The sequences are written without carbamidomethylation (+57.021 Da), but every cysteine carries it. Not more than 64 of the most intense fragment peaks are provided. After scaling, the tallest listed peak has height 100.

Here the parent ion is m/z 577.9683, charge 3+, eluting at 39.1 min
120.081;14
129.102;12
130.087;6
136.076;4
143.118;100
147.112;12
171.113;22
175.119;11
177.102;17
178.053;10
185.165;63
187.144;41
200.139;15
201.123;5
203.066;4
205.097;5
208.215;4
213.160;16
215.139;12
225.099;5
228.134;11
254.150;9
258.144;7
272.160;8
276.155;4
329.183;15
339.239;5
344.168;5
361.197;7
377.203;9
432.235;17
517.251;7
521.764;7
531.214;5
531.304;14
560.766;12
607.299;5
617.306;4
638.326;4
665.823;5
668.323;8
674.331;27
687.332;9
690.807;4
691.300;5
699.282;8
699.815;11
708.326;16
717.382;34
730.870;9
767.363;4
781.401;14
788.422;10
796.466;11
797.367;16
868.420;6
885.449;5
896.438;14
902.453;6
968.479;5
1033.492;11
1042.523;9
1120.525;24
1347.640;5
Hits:
#1 GITINISHVEYQTEK (0.99)
Chemical formula: C76H122N20O26
Calculated mass: 1730.8839 Da
Intensity explained: 56%
Species: Amycolatopsis mediterranei
Interpreted peaks:
120.081;14 "unassigned"
129.102;12 "y1-H2O"
130.087;6 "y1-NH3"
136.076;4 "Y immonium"
143.118;100 "a2"
147.112;12 "y1"
171.113;22 "b2"
175.119;11 "unassigned"
177.102;17 "unassigned"
178.053;10 "unassigned"
185.165;63 "unassigned"
187.144;41 "int IT-CO"
200.139;15 "int IN-CO"
201.123;5 "int IS"
203.066;4 "unassigned"
205.097;5 "unassigned"
208.215;4 "unassigned"
213.160;16 "unassigned"
215.139;12 "int IT"
225.099;5 "int SH"
228.134;11 "int IN"
254.150;9 "b3-H2O"
258.144;7 "y2-H2O"
272.160;8 "b3"
276.155;4 "y2"
329.183;15 "int TIN"
339.239;5 "unassigned"
344.168;5 "unassigned"
361.197;7 "unassigned"
377.203;9 "y3"
432.235;17 "unassigned"
517.251;7 "y8++"
521.764;7 "unassigned"
531.214;5 "unassigned"
531.304;14 "unassigned"
560.766;12 "y9++"
607.299;5 "unassigned"
617.306;4 "y10++"
638.326;4 "unassigned"
665.823;5 "y11-NH3++"
668.323;8 "y5"
674.331;27 "y11++"
687.332;9 "unassigned"
690.807;4 "unassigned"
691.300;5 "unassigned"
699.282;8 "unassigned"
699.815;11 "unassigned"
708.326;16 "unassigned"
717.382;34 "unassigned"
730.870;9 "y12++"
767.363;4 "unassigned"
781.401;14 "y13++"
788.422;10 "unassigned"
796.466;11 "unassigned"
797.367;16 "y6"
868.420;6 "unassigned"
885.449;5 "unassigned"
896.438;14 "y7"
902.453;6 "unassigned"
968.479;5 "unassigned"
1033.492;11 "y8"
1042.523;9 "unassigned"
1120.525;24 "y9"
1347.640;5 "y11"

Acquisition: Biological source: Amycolatopsis mediterranei S699. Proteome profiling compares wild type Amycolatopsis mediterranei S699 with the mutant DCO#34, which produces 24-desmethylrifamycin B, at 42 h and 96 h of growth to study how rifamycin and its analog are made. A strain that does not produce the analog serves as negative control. Experimental condition: material: cells. The protease used was trypsin. Instrument used: Q Exactive.